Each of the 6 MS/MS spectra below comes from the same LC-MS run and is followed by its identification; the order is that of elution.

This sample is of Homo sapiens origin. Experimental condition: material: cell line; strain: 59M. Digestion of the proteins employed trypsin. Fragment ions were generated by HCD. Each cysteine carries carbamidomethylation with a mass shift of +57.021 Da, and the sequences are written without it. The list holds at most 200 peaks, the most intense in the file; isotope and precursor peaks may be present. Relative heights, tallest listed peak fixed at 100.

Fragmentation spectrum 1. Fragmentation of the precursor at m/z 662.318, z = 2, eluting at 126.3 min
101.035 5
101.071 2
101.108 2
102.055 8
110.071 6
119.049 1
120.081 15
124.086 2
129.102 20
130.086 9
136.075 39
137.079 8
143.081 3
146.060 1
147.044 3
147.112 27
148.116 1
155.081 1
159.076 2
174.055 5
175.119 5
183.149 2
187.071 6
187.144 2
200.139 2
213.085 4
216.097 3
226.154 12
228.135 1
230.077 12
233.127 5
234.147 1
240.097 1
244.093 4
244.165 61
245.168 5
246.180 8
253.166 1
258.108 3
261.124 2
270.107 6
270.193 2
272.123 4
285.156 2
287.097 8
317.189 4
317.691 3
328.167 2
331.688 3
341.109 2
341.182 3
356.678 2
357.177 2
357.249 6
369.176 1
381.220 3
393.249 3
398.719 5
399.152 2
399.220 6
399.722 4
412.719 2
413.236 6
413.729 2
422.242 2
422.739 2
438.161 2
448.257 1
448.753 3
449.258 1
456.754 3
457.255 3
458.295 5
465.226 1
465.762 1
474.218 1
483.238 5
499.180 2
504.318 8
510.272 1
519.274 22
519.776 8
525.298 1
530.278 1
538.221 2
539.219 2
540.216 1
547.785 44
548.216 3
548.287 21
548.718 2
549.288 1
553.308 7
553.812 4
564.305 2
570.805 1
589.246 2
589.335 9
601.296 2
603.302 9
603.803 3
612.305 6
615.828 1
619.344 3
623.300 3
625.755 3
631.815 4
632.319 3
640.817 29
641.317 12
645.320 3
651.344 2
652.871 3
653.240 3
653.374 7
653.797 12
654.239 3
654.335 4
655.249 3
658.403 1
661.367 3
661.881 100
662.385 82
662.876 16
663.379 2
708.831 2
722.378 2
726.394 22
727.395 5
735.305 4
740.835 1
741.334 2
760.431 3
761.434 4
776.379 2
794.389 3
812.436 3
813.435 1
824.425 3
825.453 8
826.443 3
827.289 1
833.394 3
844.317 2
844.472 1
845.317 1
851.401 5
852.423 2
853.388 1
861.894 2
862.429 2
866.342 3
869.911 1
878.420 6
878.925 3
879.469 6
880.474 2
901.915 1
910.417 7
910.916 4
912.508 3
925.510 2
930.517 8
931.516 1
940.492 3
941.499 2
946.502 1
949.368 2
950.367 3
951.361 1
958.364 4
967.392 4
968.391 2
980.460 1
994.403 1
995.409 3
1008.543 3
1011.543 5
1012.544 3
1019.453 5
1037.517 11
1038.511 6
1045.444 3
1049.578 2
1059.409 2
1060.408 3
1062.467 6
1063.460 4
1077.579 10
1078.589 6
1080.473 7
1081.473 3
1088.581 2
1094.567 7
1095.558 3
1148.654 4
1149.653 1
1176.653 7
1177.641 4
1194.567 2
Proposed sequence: [Carbamyl]-GEGPDVHMTLPK
Probability: 0.99
Explained intensity: 37%
Peak labels:
y1+: 147.112
y2+: 244.165
y3+: 357.249
y4+: 458.295
y5+: 589.335
y6+: 726.394
y7+: 825.453
y7++: 413.236
y8+: 940.492
y9++: 519.274
y10+: 1094.567
y10++: 547.785
y11++: 612.305
b1+: 101.035
b2+: 230.077
b3+: 287.097
b5+: 499.180
b7+: 735.305
b8+: 866.342
b9+: 967.392
b10+: 1080.473
y1-H2O+: 129.102
y1-NH3+: 130.086
y2-H2O+: 226.154
y9-H2O++: 510.272
y11-H2O++: 603.302
b10-H2O+: 1062.467
GP internal: 155.081
EG-CO internal: 159.076
EG internal: 187.071
PD internal: 213.085
GPD internal: 270.107
GPDV internal: 369.176
EGPD internal: 399.152
HMTL internal: 483.238
imm(K): 101.108
imm(E): 102.055
imm(H): 110.071
y1+ M+1: 148.116
y2+ M+1: 245.168
y9++ M+1: 519.776
y10++ M+1: 548.287
y11-H2O++ M+1: 603.803
y6+ M+1: 727.395
y8+ M+1: 941.499
b9+ M+1: 968.391
b10+ M+1: 1081.473

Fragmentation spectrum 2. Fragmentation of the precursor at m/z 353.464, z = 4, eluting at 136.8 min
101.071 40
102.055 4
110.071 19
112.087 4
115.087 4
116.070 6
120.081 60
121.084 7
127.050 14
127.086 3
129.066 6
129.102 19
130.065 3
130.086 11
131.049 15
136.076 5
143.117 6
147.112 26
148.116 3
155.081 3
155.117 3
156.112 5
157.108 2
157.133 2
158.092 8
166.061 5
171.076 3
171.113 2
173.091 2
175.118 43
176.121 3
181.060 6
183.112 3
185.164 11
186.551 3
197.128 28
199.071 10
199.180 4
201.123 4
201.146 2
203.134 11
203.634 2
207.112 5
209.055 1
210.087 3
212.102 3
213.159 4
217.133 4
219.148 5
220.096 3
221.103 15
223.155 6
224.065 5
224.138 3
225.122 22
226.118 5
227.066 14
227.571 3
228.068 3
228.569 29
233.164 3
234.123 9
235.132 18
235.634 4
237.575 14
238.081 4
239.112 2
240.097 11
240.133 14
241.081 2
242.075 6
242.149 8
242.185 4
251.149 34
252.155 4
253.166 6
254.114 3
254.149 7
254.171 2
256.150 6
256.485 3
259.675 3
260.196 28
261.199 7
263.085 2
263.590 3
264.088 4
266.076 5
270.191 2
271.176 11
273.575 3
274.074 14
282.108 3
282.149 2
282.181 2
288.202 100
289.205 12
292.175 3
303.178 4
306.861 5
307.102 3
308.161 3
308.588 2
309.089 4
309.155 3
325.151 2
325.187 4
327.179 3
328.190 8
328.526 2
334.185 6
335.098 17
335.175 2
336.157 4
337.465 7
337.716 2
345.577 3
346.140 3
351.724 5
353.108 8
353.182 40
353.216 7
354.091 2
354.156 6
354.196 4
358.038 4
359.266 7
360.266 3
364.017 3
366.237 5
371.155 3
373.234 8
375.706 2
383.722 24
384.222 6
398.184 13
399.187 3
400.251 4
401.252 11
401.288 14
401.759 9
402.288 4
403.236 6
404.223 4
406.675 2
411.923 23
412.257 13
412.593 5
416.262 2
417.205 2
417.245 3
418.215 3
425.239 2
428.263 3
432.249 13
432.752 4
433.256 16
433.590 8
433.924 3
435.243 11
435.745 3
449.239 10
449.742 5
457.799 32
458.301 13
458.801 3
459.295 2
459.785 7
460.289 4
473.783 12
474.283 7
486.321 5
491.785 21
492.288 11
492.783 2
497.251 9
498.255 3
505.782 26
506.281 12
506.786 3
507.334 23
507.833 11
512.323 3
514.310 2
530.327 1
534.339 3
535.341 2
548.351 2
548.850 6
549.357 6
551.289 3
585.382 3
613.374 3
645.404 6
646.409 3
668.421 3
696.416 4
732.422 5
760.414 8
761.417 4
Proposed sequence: LHM[Oxidation]VLRPFLLR
Probability: 0.99
Explained intensity: 38%
Peak labels:
y1+: 175.118
y2+: 288.202
y3+: 401.288
y3++: 201.146
y4+: 548.351
y5+: 645.404
y6++: 401.252
y7++: 457.799
y8++: 507.334
y8++++: 254.171
y10+++: 433.256
b2+: 251.149
b3+: 398.184
b4+: 497.251
b6++: 383.722
b6+++: 256.150
b7++: 432.249
b8++: 505.782
y1-H2O+: 157.108
y1-NH3+: 158.092
y2-H2O+: 270.191
y2-NH3+: 271.176
b3-CH4SO+: 334.185
a2+: 223.155
p-CH4SO++++: 337.465
LRPF internal: 514.310
imm(H): 110.071
imm(R-NH3): 112.087
imm(F): 120.081
imm(F) M+1: 121.084
y1+ M+1: 176.121
b2+ M+1: 252.155
b6+++ M+1: 256.485
y2+ M+1: 289.205
p-CH4SO++++ M+1: 337.716
b6++ M+1: 384.222
b3+ M+1: 399.187
y3+ M+1: 402.288
b7++ M+1: 432.752
y10+++ M+1: 433.590
y10+++ M+2: 433.924
y7++ M+1: 458.301
y7++ M+2: 458.801
b4+ M+1: 498.255
b8++ M+1: 506.281
b8++ M+2: 506.786
y8++ M+1: 507.833
y5+ M+1: 646.409

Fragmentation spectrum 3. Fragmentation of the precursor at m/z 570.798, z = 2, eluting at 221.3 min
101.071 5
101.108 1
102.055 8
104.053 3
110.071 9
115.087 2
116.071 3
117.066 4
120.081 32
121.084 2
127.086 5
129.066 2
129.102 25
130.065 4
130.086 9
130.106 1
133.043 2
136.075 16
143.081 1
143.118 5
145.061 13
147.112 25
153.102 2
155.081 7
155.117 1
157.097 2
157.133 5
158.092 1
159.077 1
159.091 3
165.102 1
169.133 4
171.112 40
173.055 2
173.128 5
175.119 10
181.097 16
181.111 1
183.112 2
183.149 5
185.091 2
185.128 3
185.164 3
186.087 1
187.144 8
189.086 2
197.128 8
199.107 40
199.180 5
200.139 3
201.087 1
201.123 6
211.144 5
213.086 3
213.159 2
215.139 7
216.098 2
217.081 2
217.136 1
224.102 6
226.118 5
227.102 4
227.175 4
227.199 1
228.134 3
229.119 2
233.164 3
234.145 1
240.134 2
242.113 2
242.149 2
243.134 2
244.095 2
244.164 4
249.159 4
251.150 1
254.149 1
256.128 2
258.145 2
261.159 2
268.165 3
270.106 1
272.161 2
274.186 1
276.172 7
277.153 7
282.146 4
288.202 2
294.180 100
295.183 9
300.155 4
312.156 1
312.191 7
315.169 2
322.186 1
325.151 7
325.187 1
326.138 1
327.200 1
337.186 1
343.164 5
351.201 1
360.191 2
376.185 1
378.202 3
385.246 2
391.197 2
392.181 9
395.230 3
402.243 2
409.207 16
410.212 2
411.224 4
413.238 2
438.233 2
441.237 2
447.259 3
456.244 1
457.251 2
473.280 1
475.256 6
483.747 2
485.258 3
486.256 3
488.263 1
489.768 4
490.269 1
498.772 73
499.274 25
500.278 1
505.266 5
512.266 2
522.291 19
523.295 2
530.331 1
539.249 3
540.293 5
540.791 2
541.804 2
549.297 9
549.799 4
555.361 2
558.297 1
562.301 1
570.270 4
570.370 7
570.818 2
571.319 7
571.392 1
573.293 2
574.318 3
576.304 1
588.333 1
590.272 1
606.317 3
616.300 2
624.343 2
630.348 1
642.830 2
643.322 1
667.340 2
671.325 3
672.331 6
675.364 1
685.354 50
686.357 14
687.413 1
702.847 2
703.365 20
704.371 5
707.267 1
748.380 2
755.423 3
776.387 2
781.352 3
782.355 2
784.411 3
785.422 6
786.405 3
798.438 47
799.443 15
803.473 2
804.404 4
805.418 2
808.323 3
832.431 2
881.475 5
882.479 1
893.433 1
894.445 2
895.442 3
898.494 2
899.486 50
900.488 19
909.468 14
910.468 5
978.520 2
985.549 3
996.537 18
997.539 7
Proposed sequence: [Carbamyl]-TPTLYLDFK
Probability: 0.99
Explained intensity: 69%
Peak labels:
y1+: 147.112
y2+: 294.180
y3+: 409.207
y4+: 522.291
y5+: 685.354
y6+: 798.438
y7+: 899.486
y8+: 996.537
y8++: 498.772
b1+: 145.061
b2+: 242.113
b3+: 343.164
b4+: 456.244
y1-H2O+: 129.102
y1-NH3+: 130.086
y2-H2O+: 276.172
y2-NH3+: 277.153
y3-H2O+: 391.197
y3-NH3+: 392.181
y4-NH3+: 505.266
y5-H2O+: 667.340
y7-H2O+: 881.475
y7-H2O++: 441.237
y8-H2O+: 978.520
y8-H2O++: 489.768
b2-H2O+: 224.102
b3-H2O+: 325.151
b4-H2O+: 438.233
a1+: 117.066
a3+: 315.169
PT-CO internal: 171.112
PT-H2O internal: 181.097
TL-CO internal: 187.144
TL-H2O internal: 197.128
PT internal: 199.107
LD-CO internal: 201.123
TL internal: 215.139
LD internal: 229.119
PTL internal: 312.191
TLY-H2O internal: 360.191
LDF internal: 376.185
TLY internal: 378.202
PTLY internal: 475.256
YLDF internal: 539.249
PTLYL internal: 588.333
PTLYLD internal: 703.365
imm(K): 101.108
imm(F): 120.081
imm(Y): 136.075
imm(F) M+1: 121.084
y1-H2O+ M+1: 130.106
y2+ M+1: 295.183
y3+ M+1: 410.212
y8-H2O++ M+1: 490.269
y8++ M+1: 499.274
y4+ M+1: 523.295
y5+ M+1: 686.357
PTLYLD internal M+1: 704.371
y6+ M+1: 799.443
y7-H2O+ M+1: 882.479
y7+ M+1: 900.488
y8+ M+1: 997.539

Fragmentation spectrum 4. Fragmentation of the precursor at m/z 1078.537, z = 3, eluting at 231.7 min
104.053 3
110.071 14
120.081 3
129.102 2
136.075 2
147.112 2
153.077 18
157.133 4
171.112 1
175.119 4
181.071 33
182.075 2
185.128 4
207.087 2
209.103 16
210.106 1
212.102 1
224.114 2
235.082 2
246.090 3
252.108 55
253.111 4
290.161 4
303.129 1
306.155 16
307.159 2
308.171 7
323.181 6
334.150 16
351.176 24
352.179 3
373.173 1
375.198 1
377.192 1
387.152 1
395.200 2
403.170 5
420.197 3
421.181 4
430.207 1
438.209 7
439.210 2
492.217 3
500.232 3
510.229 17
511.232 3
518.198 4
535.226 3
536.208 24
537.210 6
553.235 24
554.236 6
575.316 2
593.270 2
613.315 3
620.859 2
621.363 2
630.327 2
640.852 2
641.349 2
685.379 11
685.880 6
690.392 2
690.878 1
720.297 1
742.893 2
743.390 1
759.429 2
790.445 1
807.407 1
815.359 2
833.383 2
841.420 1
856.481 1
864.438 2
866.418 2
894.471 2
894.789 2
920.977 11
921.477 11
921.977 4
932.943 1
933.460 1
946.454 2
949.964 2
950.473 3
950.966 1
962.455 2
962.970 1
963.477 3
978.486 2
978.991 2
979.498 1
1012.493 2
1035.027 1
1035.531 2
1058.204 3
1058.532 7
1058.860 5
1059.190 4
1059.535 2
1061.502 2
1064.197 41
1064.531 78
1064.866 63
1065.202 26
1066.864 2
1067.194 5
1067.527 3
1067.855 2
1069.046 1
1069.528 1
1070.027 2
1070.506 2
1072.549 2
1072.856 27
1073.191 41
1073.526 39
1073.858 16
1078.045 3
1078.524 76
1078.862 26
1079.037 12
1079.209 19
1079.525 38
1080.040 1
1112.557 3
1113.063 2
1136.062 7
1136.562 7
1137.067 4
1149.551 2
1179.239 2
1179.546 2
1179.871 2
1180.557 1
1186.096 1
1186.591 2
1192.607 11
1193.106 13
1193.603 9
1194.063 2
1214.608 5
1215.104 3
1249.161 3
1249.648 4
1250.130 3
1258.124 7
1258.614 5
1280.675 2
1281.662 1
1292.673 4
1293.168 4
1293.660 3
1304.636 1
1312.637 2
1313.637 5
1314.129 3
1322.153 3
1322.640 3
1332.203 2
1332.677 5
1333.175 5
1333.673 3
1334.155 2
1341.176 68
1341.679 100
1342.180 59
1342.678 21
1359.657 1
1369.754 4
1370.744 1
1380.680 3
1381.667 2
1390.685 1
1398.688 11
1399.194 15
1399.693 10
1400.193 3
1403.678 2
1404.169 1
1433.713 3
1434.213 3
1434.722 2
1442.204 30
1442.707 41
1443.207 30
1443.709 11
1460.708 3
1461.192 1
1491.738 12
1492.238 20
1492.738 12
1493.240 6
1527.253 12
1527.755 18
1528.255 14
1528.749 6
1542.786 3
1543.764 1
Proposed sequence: [Carbamyl]-HAVSDPSILDSLDLNEDEREVLINNINR
Probability: 0.99
Explained intensity: 59%
Peak labels:
y1+: 175.119
y5+: 630.327
y10++: 620.859
y11+: 1369.754
y11++: 685.379
y12++: 742.893
y13++: 807.407
y14++: 864.438
y15++: 920.977
y16++: 978.486
y17++: 1035.027
y19++: 1136.062
y20++: 1192.607
y21++: 1249.161
y22++: 1292.673
y23++: 1341.176
y24++: 1398.688
y25++: 1442.204
y26++: 1491.738
y27++: 1527.253
b1+: 181.071
b2+: 252.108
b3+: 351.176
b4+: 438.209
b5+: 553.235
b9+: 963.477
b17++: 932.943
b24++: 1359.657
y18-H2O++: 1069.528
y23-H2O++: 1332.203
y23-NH3++: 1332.677
y25-NH3++: 1433.713
b4-H2O+: 420.197
b5-H2O+: 535.226
b16-H2O++: 866.418
a1+: 153.077
a2+: 224.114
a3+: 323.181
p-H2O+++: 1072.549
p-NH3+++: 1072.856
AV internal: 171.112
AVSD internal: 373.173
SDPS internal: 387.152
PSILDS internal: 613.315
imm(H): 110.071
b1+ M+1: 182.075
b2+ M+1: 253.111
b3+ M+1: 352.179
b4+ M+1: 439.210
b5+ M+1: 554.236
y10++ M+1: 621.363
y11++ M+1: 685.880
y12++ M+1: 743.390
y15++ M+1: 921.477
y15++ M+2: 921.977
y16++ M+1: 978.991
y16++ M+2: 979.498
y17++ M+1: 1035.531
y18-H2O++ M+1: 1070.027
p-NH3+++ M+1: 1073.191
p-NH3+++ M+2: 1073.526
p-NH3+++ M+3: 1073.858
y19++ M+1: 1136.562
y19++ M+2: 1137.067
y20++ M+1: 1193.106
y20++ M+2: 1193.603
y22++ M+1: 1293.168
y22++ M+2: 1293.660
y23-NH3++ M+1: 1333.175
y23-NH3++ M+2: 1333.673
y23++ M+1: 1341.679
y23++ M+2: 1342.180
y23++ M+3: 1342.678
y24++ M+1: 1399.194
y24++ M+2: 1399.693
y24++ M+3: 1400.193
y25-NH3++ M+1: 1434.213
y25-NH3++ M+2: 1434.722
y25++ M+1: 1442.707
y25++ M+2: 1443.207
y25++ M+3: 1443.709
y26++ M+1: 1492.238
y26++ M+2: 1492.738
y26++ M+3: 1493.240
y27++ M+1: 1527.755
y27++ M+2: 1528.255
y27++ M+3: 1528.749

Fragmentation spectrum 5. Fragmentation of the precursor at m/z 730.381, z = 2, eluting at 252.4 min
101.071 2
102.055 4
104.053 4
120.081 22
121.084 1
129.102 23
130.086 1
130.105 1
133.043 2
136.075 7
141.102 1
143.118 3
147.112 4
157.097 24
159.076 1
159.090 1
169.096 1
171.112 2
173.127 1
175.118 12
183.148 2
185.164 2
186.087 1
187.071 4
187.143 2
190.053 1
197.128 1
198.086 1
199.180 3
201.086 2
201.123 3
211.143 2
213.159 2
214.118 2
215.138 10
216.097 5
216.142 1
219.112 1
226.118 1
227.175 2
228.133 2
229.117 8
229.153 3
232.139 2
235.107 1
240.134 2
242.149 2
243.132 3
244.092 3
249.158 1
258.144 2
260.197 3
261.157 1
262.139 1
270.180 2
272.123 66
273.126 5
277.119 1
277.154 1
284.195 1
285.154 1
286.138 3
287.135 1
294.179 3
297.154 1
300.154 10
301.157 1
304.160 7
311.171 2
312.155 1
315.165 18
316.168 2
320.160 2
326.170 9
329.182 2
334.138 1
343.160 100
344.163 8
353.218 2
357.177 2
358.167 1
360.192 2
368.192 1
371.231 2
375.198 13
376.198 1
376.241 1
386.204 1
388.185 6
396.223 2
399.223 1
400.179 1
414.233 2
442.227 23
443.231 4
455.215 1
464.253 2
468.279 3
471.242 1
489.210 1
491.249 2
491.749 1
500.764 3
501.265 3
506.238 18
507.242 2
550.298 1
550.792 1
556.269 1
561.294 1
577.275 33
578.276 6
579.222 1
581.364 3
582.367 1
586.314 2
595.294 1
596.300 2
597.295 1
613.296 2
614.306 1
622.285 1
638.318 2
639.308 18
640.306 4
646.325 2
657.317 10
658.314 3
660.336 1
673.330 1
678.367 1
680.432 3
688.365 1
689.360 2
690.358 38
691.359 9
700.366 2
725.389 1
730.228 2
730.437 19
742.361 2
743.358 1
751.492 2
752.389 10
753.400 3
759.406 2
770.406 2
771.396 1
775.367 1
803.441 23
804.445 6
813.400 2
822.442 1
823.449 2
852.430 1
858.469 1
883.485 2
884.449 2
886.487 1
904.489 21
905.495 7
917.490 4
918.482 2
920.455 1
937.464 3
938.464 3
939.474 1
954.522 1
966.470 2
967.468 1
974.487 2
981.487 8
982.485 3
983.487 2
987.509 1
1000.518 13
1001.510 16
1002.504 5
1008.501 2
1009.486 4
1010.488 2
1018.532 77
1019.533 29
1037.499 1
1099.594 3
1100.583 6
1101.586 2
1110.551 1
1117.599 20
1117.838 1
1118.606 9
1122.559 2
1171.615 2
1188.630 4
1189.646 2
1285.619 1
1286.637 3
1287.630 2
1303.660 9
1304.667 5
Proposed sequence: [Carbamyl]-LDAVNTLLAMAER
Probability: 0.99
Explained intensity: 74%
Peak labels:
y1+: 175.118
y2+: 304.160
y3+: 375.198
y4+: 506.238
y5+: 577.275
y6+: 690.358
y7+: 803.441
y8+: 904.489
y9+: 1018.532
y10+: 1117.599
y11+: 1188.630
y12+: 1303.660
b1+: 157.097
b2+: 272.123
b3+: 343.160
b4+: 442.227
b5+: 556.269
b6+: 657.317
b7+: 770.406
b8+: 883.485
b9+: 954.522
y2-NH3+: 287.135
y3-NH3+: 358.167
y4-NH3+: 489.210
y6-NH3+: 673.330
y9-H2O+: 1000.518
y9-NH3+: 1001.510
y9-H2O++: 500.764
y10-H2O+: 1099.594
y10-H2O++: 550.298
y10-NH3++: 550.792
y11-NH3+: 1171.615
y11-NH3++: 586.314
y12-NH3+: 1286.637
b6-H2O+: 639.308
b7-H2O+: 752.389
a1+: 129.102
a3+: 315.165
a4+: 414.233
AV-CO internal: 143.118
DA-CO internal: 159.076
AV internal: 171.112
DA internal: 187.071
TL-CO internal: 187.143
TL-H2O internal: 197.128
NT-H2O internal: 198.086
LL-CO internal: 199.180
AE internal: 201.086
VN internal: 214.118
TL internal: 215.138
NT internal: 216.097
LL internal: 227.175
AVN internal: 285.154
DAV internal: 286.138
NTL-H2O internal: 311.171
LAM internal: 316.168
NTL internal: 329.182
AVNT internal: 386.204
DAVN internal: 400.179
imm(E): 102.055
imm(M): 104.053
a1+ M+1: 130.105
TL internal M+1: 216.142
b2+ M+1: 273.126
b3+ M+1: 344.163
y3+ M+1: 376.198
b4+ M+1: 443.231
y9-H2O++ M+1: 501.265
y4+ M+1: 507.242
y5+ M+1: 578.276
b6-H2O+ M+1: 640.306
b6+ M+1: 658.314
y6+ M+1: 691.359
y7+ M+1: 804.445
y8+ M+1: 905.495
y9+ M+1: 1019.533
y10+ M+1: 1118.606
y12-NH3+ M+1: 1287.630
y12+ M+1: 1304.667

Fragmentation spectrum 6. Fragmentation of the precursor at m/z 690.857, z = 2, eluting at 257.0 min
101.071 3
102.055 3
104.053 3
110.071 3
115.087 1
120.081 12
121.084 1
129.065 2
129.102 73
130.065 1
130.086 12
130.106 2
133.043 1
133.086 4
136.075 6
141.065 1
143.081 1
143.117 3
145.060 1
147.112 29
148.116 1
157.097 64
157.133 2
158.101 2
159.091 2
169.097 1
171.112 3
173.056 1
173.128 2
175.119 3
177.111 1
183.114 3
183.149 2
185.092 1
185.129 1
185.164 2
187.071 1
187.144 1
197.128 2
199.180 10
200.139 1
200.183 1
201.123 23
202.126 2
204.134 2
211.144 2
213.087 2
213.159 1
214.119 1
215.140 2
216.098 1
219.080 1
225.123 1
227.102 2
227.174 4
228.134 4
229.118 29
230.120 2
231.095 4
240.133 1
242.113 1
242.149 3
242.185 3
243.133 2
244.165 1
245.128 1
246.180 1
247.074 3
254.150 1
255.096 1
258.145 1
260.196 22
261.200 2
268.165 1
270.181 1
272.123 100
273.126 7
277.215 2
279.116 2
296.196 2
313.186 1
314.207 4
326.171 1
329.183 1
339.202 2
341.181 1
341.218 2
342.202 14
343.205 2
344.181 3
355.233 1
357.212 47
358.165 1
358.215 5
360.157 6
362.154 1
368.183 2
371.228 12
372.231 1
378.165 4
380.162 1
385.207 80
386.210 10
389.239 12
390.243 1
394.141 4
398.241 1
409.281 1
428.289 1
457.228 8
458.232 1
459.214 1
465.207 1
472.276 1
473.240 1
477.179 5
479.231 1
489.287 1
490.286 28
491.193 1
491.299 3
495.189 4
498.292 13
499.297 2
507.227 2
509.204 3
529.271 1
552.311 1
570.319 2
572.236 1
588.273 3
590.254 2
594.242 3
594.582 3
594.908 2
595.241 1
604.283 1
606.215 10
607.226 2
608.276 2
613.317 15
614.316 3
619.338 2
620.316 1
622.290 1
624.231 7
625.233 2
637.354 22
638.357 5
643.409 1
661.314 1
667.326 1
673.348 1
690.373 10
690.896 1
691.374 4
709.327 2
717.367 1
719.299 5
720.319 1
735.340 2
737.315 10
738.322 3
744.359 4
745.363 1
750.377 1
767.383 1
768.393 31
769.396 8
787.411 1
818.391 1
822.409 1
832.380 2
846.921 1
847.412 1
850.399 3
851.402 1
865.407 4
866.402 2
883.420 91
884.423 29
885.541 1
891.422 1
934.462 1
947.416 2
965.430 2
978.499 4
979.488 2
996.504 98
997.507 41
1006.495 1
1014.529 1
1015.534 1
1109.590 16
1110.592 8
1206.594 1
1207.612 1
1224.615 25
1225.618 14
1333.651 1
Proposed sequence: [Carbamyl]-LDILDMFTEIK
Probability: 0.99
Explained intensity: 83%
Peak labels:
y1+: 147.112
y2+: 260.196
y3+: 389.239
y4+: 490.286
y5+: 637.354
y6+: 768.393
y7+: 883.420
y8+: 996.504
y9+: 1109.590
y10+: 1224.615
b1+: 157.097
b2+: 272.123
b3+: 385.207
b4+: 498.292
b5+: 613.317
b6+: 744.359
b7+: 891.422
y1-NH3+: 130.086
y2-H2O+: 242.185
y3-H2O+: 371.228
y4-H2O+: 472.276
y5-H2O+: 619.338
y6-H2O+: 750.377
y7-H2O+: 865.407
y8-H2O+: 978.499
y10-H2O+: 1206.594
a1+: 129.102
a3+: 357.212
IL-CO internal: 199.180
DI-CO internal: 201.123
TE-H2O internal: 213.087
EI-CO internal: 215.140
DM-CO internal: 219.080
EI-H2O internal: 225.123
IL internal: 227.174
DI internal: 229.118
TE internal: 231.095
EI internal: 243.133
DM internal: 247.074
MF internal: 279.116
TEI-H2O internal: 326.171
DIL internal: 342.202
TEI internal: 344.181
LDM internal: 360.157
MFT-H2O internal: 362.154
FTE internal: 378.165
MFT internal: 380.162
DMF internal: 394.141
DILD internal: 457.228
ILDM internal: 473.240
DMFT internal: 495.189
LDMF internal: 507.227
MFTE internal: 509.204
imm(E): 102.055
imm(M): 104.053
imm(F): 120.081
imm(F) M+1: 121.084
a1+ M+1: 130.106
y1+ M+1: 148.116
b1+ M+1: 158.101
IL-CO internal M+1: 200.183
DI-CO internal M+1: 202.126
DI internal M+1: 230.120
y2+ M+1: 261.200
b2+ M+1: 273.126
DIL internal M+1: 343.205
a3+ M+1: 358.215
y3-H2O+ M+1: 372.231
b3+ M+1: 386.210
y3+ M+1: 390.243
DILD internal M+1: 458.232
b4+ M+1: 499.297
b5+ M+1: 614.316
y5+ M+1: 638.357
b6+ M+1: 745.363
y6+ M+1: 769.396
y7+ M+1: 884.423
y8+ M+1: 997.507
y9+ M+1: 1110.592
y10+ M+1: 1225.618